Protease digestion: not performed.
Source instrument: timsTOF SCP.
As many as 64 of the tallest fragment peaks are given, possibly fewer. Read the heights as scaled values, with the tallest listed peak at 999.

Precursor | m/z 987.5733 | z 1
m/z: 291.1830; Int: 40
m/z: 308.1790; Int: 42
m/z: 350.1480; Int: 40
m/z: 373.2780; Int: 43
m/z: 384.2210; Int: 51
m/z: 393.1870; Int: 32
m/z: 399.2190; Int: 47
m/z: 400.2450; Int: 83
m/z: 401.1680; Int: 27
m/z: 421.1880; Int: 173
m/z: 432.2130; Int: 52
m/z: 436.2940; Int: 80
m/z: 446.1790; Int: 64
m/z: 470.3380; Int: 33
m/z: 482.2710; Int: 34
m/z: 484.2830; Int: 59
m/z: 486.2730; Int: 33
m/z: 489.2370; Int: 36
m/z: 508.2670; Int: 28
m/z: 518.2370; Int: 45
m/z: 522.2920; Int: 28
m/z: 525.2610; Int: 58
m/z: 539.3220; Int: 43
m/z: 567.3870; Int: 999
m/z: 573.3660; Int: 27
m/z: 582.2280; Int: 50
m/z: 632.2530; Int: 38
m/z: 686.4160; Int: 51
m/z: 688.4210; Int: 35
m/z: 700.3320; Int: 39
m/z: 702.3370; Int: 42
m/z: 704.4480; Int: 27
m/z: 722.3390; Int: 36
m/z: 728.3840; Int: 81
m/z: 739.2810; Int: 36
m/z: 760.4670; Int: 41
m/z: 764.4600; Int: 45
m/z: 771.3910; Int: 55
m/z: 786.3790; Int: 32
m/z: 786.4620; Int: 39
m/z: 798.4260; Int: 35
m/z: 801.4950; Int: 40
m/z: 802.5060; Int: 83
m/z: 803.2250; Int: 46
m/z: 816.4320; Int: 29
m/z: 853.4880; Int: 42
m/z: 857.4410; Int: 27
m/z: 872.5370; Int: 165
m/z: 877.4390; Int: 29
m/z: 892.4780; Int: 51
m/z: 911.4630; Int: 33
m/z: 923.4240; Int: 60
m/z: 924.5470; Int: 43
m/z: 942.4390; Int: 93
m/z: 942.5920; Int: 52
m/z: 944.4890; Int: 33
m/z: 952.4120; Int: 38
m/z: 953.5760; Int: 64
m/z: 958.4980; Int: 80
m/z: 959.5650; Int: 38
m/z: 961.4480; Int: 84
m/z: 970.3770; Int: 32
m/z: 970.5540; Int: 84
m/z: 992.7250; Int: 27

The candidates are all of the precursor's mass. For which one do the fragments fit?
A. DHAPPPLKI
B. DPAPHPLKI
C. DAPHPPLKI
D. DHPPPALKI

Candidate C.

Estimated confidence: 99%
What each peak is:
  567.39 y5
  421.19 b4
  872.54 y8
  970.55 precursor-NH3
  728.38 b7
  436.29 int. PPLK
  518.24 b5
  373.28 y3
  801.50 y7
  470.34 y4
  393.19 a4
  704.45 y6